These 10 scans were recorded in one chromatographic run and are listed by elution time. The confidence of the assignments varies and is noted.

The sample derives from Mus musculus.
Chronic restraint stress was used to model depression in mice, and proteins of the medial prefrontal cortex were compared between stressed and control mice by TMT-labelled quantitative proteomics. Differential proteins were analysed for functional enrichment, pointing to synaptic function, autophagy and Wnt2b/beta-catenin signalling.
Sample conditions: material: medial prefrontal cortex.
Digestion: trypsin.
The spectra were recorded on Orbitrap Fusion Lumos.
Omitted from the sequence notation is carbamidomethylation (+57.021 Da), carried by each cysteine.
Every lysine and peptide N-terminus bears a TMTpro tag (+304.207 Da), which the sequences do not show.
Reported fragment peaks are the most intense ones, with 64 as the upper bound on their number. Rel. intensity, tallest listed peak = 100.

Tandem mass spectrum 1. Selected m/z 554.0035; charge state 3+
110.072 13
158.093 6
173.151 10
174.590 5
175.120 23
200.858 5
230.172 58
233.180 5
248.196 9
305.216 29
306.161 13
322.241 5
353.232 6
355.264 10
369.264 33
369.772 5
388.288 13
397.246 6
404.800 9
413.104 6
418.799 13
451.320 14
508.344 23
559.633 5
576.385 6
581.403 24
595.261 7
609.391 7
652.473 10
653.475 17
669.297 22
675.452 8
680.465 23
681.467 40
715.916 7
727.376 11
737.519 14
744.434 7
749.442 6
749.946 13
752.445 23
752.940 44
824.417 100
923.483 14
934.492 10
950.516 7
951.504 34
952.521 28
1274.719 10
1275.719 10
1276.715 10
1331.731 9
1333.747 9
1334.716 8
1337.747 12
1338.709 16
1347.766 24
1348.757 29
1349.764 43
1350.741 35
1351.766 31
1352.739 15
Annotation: 175.120 -> y1+ +R, 824.417 -> y6+, 923.483 -> y7+ +V, 737.519 -> b1+ +K, 369.264 -> b1++, 418.799 -> b2++ +V, 158.093 -> y1-NH3+, 110.072 -> imm(H), 305.216 -> tag ion
Likeliest peptide: KVQHQQQR
Certainty: 75%

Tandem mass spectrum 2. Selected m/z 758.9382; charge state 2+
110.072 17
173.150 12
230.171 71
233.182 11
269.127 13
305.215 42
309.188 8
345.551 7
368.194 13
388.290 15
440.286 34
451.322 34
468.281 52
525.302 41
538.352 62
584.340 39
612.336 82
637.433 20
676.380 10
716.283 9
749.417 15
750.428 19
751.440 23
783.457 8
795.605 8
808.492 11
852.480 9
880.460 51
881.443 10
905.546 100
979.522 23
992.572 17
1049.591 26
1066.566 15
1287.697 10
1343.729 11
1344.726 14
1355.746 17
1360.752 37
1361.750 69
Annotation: 451.322 -> y1+ +K, 538.352 -> y2+ +S, 637.433 -> y3+ +V, 808.492 -> y5+ +GN, 905.546 -> y6+ +P, 992.572 -> y7+ +S, 1049.591 -> y8+ +G, 468.281 -> b1+ +Y, 525.302 -> b2+ +G, 612.336 -> b3+ +S, 880.460 -> b6+ +PGN, 979.522 -> b7+ +V, 1066.566 -> b8+ +S, 440.286 -> a1+, 584.340 -> a3+, 750.428 -> precursor-NH3++, 269.127 -> int. PGN, 368.194 -> int. PGNV, 305.215 -> tag ion
Likeliest peptide: YGSPGNVSK
Certainty: 99%
Mods: only the fixed ones | Precursor mass error: +5.0 ppm | Intensity explained: 64% | Protein: Importin-7 (Ipo7, Q9EPL8) | Residues: 275-283 | Organism: Mus musculus

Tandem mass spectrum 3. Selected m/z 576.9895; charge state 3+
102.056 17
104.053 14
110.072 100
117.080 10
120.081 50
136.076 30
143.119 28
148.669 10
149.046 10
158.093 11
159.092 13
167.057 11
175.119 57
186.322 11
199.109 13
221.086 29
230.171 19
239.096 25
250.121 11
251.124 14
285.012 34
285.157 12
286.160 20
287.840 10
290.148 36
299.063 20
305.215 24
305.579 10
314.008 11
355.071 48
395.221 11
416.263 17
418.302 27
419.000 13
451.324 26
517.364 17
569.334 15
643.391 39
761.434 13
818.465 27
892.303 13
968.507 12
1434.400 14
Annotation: 175.119 -> y1+ +R, 416.263 -> y4+ +GAL, 643.391 -> y6+ +NL, 968.507 -> y9+ +GMH, 418.302 -> b1+ +L, 517.364 -> b2+ +V, 761.434 -> b4+ +ED, 818.465 -> b5+ +G, 158.093 -> y1-NH3+, 285.157 -> int. NLG, 102.056 -> imm(E), 104.053 -> imm(M), 110.072 -> imm(H), 305.215 -> tag ion
Likeliest peptide: LVEDGMHNLGALR
Certainty: 99%
Mods: only the fixed ones | Precursor mass error: +8.9 ppm | Intensity explained: 41% | Protein: Vacuolar fusion protein MON1 homolog B (Mon1b, Q8BMQ8) | Residues: 375-387 | Organism: Mus musculus

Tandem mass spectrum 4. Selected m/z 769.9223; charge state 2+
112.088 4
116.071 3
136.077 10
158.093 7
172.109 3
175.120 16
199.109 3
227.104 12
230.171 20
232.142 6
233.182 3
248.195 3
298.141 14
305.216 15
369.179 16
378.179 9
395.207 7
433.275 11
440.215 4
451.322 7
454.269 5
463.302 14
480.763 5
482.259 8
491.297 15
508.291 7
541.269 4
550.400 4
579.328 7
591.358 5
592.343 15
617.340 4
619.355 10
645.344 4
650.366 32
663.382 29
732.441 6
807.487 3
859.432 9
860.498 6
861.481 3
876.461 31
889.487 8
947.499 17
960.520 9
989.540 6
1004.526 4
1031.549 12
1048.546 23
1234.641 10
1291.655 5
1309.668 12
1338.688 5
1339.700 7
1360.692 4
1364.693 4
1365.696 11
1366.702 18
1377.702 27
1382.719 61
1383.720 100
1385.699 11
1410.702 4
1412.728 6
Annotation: 175.120 -> y1+ +R, 232.142 -> y2+ +G, 395.207 -> y3+ +Y, 508.291 -> y4+ +L, 579.328 -> y5+ +A, 650.366 -> y6+ +A, 876.461 -> y8+ +PE, 947.499 -> y9+ +A, 1048.546 -> y10+ +T, 491.297 -> b1+ +W, 592.343 -> b2+ +T, 663.382 -> b3+ +A, 960.520 -> b6+ +PEA, 1031.549 -> b7+ +A, 158.093 -> y1-NH3+, 378.179 -> y3-NH3+, 859.432 -> y8-NH3+, 463.302 -> a1+, 298.141 -> int. APE, 369.179 -> int. APEA, 112.088 -> imm(R-NH3), 136.077 -> imm(Y), 305.216 -> tag ion
Likeliest peptide: WTAPEAALYGR
Certainty: 99%
Mods: only the fixed ones | Precursor mass error: +5.6 ppm | Intensity explained: 43%

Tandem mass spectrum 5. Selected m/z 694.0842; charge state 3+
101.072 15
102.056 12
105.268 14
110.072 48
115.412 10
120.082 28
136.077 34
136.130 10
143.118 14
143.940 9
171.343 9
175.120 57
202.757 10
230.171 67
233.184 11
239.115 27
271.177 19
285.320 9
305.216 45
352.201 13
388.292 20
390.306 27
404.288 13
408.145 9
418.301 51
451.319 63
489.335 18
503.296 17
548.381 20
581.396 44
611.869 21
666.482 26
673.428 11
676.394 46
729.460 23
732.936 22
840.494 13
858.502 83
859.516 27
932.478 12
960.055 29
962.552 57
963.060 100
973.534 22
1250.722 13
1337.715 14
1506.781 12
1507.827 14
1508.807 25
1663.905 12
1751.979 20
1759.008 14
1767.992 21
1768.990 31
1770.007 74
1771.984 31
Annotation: 175.120 -> y1+ +R, 503.296 -> y4+ +SQI, 729.460 -> y6+ +LL, 858.502 -> y7+ +E, 973.534 -> y8+ +D, 418.301 -> b1+ +L, 489.335 -> b2+ +A, 611.869 -> b6++, 676.394 -> b7++ +E, 732.936 -> b8++ +L, 271.177 -> y2-NH3+, 840.494 -> y7-H2O+, 390.306 -> a1+, 101.072 -> imm(Q), 102.056 -> imm(E), 305.216 -> tag ion
Likeliest peptide: LAGEKDELLSQIR
Certainty: 99%
Mods: only the fixed ones | Precursor mass error: +5.9 ppm | Intensity explained: 32% | Protein: Leucine-rich repeat flightless-interacting protein 2 (Lrrfip2, Q91WK0) | Residues: 267-279 | Organism: Mus musculus

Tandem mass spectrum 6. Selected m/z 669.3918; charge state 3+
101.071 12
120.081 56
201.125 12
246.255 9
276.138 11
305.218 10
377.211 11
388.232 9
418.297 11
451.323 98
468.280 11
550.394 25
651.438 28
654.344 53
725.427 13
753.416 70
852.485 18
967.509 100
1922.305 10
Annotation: 451.323 -> y1+ +K, 550.394 -> y2+ +V, 651.438 -> y3+ +T, 468.280 -> b1+ +Y, 654.344 -> b3+ +EG, 753.416 -> b4+ +V, 852.485 -> b5+ +V, 967.509 -> b6+ +D, 201.125 -> int. TV, 276.138 -> int. FQ, 101.071 -> imm(Q), 120.081 -> imm(F), 305.218 -> tag ion
Likeliest peptide: YEGVVDIFQTVK
Certainty: 99%
Mods: only the fixed ones | Precursor mass error: +7.7 ppm | Intensity explained: 89%

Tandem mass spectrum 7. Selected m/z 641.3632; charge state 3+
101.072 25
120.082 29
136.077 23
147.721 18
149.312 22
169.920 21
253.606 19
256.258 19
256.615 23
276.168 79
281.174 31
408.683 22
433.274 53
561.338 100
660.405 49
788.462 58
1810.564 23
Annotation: 276.168 -> y2+ +TR, 433.274 -> b1+ +Q, 561.338 -> b2+ +Q, 660.405 -> b3+ +V, 788.462 -> b4+ +Q, 101.072 -> imm(Q), 120.082 -> imm(F)
Likeliest peptide: QQVQILLQEFDTR
Certainty: 90%
Mods: only the fixed ones | Precursor mass error: +4.4 ppm | Intensity explained: 64% | Protein: Dystonin (Dst, Q91ZU6) | Residues: 4597-4609 | Organism: Mus musculus

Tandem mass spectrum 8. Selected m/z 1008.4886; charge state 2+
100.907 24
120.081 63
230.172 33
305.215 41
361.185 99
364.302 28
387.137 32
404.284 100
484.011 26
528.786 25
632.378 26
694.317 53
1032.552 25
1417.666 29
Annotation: 361.185 -> y3+ +GER, 694.317 -> y6+ +FAD, 404.284 -> b1+ +V, 120.081 -> imm(F), 305.215 -> tag ion
Likeliest peptide: VWVWTACDFADGER
Certainty: 60%

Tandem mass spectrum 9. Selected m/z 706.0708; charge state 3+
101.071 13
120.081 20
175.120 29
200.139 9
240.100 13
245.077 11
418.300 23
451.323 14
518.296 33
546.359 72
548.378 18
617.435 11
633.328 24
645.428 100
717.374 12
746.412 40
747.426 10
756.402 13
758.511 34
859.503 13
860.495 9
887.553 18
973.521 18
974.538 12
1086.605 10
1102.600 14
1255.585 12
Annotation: 175.120 -> y1+ +R, 518.296 -> y4+ +ELT, 633.328 -> y5+ +D, 746.412 -> y6+ +I, 859.503 -> y7+ +I, 418.300 -> b1+ +L, 546.359 -> b2+ +Q, 645.428 -> b3+ +V, 758.511 -> b4+ +I, 887.553 -> b5+ +E, 617.435 -> a3+, 245.077 -> int. DE, 101.071 -> imm(Q)
Likeliest peptide: LQVIEQQNIIDELTR
Certainty: 99%
Mods: only the fixed ones | Precursor mass error: +2.1 ppm | Intensity explained: 69% | Protein: Janus kinase and microtubule interacting protein 2 (Jakmip2, D3YXK0) | Residues: 394-408 | Organism: Mus musculus

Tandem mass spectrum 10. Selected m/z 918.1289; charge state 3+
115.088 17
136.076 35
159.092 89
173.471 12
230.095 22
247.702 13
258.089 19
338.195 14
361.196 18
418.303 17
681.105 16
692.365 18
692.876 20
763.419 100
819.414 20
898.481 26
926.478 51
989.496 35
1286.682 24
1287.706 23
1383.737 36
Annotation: 361.196 -> y2+ +WR, 819.414 -> y6+, 989.496 -> y8+ +AV, 1286.682 -> y11+ +PSL, 1383.737 -> y12+ +P, 692.365 -> y12++, 418.303 -> b1+ +I, 763.419 -> b4+ +ETD, 926.478 -> b5+ +Y, 230.095 -> int. PC-CO, 258.089 -> int. PC, 136.076 -> imm(Y), 159.092 -> imm(W)
Likeliest peptide: IETDYWPCPPSLAVVETEWR
Certainty: 90%
Mods: only the fixed ones | Precursor mass error: +4.0 ppm | Intensity explained: 77% | Protein: Dematin (Dmtn, Q9WV69) | Residues: 187-206 | Organism: Mus musculus